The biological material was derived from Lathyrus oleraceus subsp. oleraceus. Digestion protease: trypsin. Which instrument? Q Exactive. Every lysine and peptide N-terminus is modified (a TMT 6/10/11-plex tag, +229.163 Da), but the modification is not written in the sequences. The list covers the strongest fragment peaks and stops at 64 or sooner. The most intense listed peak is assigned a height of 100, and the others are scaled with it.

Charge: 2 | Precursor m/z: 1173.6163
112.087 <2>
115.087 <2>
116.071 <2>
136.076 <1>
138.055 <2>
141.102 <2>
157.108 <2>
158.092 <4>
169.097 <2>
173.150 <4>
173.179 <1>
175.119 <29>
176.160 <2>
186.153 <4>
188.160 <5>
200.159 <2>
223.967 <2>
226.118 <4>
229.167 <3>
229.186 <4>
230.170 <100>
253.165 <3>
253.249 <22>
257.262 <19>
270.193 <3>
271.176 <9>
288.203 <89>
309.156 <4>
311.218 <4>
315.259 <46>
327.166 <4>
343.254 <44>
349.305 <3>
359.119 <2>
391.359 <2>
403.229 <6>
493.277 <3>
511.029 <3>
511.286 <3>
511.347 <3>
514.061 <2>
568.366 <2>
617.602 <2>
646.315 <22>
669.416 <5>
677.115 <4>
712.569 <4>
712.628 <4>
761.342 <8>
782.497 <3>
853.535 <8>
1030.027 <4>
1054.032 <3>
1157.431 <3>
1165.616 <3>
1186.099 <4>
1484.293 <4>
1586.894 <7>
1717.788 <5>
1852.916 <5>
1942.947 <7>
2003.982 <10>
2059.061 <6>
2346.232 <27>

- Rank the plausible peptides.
  LPAGTIAYLANRDDNEDLR (very strong)

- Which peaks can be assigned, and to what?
  * 175.119 = y1
* 288.203 = y2
* 403.229 = y3
* 646.315 = y5
* 761.342 = y6
* 2003.982 = y18
* 343.254 = b1
* 511.347 = b3
* 568.366 = b4
* 669.416 = b5
* 782.497 = b6
* 853.535 = b7
* 1030.027 = b17 2+
* 157.108 = y1-H2O
* 158.092 = y1-NH3
* 270.193 = y2-H2O
* 271.176 = y2-NH3
* 315.259 = a1
* 2346.232 = precursor
* 141.102 = internal PA-CO
* 169.097 = internal PA
* 226.118 = internal PAG
* 327.166 = internal PAGT
* 359.119 = internal DNE
* 511.286 = internal PAGTIA
* 112.087 = immonium R-NH3
* 136.076 = immonium Y
* 230.170 = cleaved tag